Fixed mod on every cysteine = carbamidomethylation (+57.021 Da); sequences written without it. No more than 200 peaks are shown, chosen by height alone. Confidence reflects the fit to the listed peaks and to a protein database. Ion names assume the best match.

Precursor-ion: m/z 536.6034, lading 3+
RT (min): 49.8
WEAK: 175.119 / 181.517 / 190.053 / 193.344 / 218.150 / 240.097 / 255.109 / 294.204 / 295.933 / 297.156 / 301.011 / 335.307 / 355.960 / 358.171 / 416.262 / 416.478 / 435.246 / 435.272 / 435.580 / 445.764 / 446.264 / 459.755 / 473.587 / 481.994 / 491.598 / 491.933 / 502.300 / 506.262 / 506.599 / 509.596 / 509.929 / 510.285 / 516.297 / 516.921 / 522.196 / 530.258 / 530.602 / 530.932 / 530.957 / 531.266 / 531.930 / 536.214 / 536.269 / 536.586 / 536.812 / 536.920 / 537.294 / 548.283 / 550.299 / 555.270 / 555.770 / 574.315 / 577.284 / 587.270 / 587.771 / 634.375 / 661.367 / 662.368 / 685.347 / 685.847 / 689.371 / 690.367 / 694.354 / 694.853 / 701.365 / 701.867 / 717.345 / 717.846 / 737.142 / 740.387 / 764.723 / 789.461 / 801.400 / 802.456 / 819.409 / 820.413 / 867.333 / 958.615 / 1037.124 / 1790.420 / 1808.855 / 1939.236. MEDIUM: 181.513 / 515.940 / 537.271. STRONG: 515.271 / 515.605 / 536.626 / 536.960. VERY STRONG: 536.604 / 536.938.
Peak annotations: 175.119 (y1); 190.053 (b1); 435.246 (y10+++); 435.272 (y3); 435.580 (y10+++ M+1); 445.764 (y7++); 446.264 (y7++ M+1); 473.587 (y11+++); 510.285 (y8++); 515.271 (parent-CH4SO+++); 515.605 (parent-CH4SO+++ M+1); 515.940 (parent-CH4SO+++ M+2); 530.602 (parent-H2O+++); 530.932 (parent-H2O+++ M+1); 531.266 (parent-H2O+++ M+2); 536.604 (parent+++); 550.299 (y4); 574.315 (y9++); 587.270 (b9++); 587.771 (b9++ M+1); 689.371 (y5-NH3); 701.365 (y11-NH3++); 701.867 (y11-NH3++ M+1); 717.345 (b11++); 717.846 (b11++ M+1); 802.456 (y6-NH3)
Matches: {"(ac)-M(ox)DRQEALRDIFR": 0.90}
Modifications: acetylation on the N-terminus and oxidation on M1 | Intensity explained: 50% | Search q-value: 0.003 | Protein: Uncharacterized protein (CHLRE_17g718750v5, A0A2K3CQ70) | Location: 1-12 | Neutral mass: 1606.788 Da | Order not fixed by the main ion series: A6-R8, I10-F11
Looks chimeric with: YRDLLKELETEAK [z=3] - 218.150 (y2); 548.283 (b4); 577.284 (y5); 661.367 (b5); 690.367 (y6); 789.461 (b6); 819.409 (y7)

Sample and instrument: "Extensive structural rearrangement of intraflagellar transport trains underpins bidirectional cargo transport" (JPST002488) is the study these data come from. The sample is from Chlamydomonas reinhardtii. The sample: strain: CC-4422 (dhc1b-3, mt+); genotype: dhc1b-3 temperature-sensitive dynein-2 heavy chain mutant; material: cilia; treatment: 34 °C for 10 hours, in situ DSSO cross-linking; medium: Tris-acetate-phosphate (TAP); extract: DSSO cross-linked peptides, size exclusion chromatography fraction; fraction: SEC B12. The peptides result from digestion with trypsin. The instrument used was Orbitrap Eclipse.